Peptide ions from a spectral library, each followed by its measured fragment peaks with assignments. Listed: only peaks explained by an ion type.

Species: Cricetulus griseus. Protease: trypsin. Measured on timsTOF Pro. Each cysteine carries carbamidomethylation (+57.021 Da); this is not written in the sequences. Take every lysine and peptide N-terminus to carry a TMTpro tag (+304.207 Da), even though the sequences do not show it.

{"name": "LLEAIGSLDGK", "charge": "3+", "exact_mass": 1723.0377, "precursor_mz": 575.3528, "peaks": {"418.30": [31, "b1+"],"451.32": [10, "y1+"],"508.34": [13, "y2+"],"531.38": [26, "b2+"],"623.36": [24, "y3+"],"632.42": [9, "a3+"],"660.42": [100, "b3+"],"731.46": [54, "b4+"],"736.45": [5, "y4+"],"880.51": [6, "y6+"]}}
Estimated confidence: 0.99